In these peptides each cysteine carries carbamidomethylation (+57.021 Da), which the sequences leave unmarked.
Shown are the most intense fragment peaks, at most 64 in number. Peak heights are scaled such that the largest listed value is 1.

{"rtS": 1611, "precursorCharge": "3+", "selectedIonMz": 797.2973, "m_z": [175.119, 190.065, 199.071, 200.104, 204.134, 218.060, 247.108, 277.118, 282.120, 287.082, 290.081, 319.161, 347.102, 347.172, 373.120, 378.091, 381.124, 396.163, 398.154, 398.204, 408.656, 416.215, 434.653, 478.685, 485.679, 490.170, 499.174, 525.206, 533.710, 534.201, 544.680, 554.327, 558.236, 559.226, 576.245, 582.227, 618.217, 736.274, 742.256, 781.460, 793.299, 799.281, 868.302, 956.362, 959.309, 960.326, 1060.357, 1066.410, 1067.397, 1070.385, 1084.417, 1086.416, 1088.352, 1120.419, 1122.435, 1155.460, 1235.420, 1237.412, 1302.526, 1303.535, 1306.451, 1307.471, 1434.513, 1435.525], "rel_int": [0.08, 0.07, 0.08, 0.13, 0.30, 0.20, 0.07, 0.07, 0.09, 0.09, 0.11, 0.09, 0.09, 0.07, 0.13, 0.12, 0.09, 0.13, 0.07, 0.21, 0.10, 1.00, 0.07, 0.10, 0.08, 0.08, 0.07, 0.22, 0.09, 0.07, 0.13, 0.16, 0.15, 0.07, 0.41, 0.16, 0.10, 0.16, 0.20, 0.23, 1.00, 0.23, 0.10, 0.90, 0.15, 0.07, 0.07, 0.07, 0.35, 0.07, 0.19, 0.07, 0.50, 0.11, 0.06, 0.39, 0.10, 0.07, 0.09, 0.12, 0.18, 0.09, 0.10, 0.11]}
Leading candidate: GSHNEGCGCEFAQYGCCPDGK, probability 99%
Formula: C94H136N30O36S4
Monoisotopic mass: 2388.8616 Da
Explained intensity: 83%
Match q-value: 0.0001
Measured neutral mass: 2388.870 Da
Assigned peaks:
ion	m/z
int. GC-28	190.065
int. AQ	200.104
y2	204.134
int. GC	218.060
int. EF	277.118
b3	282.120
int. CE	290.081
y3	319.161
int. EGC	347.102
int. FAQ	347.172
int. CPD	373.120
int. CGC	378.091
int. YGC	381.124
b4	396.163
y4-18	398.204
y4	416.215
y8^2+	478.685
b5	525.206
y9-18^2+	533.710
y9-17^2+	534.201
b10^2+	544.680
y5-18	558.236
y5	576.245
b6	582.227
b11^2+	618.217
y6	736.274
b7	742.256
y7	793.299
b8	799.281
y8	956.362
b9	959.309
a10	1060.357
y9-18	1066.410
y9-17	1067.397
y9	1084.417
b10	1088.352
y10	1155.460
b11	1235.420
y11	1302.526
y11 13C	1303.535
b12	1306.451
b13	1434.513
b13 13C	1435.525

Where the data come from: Proteolysis: trypsin. Peptide fragmentation: HCD.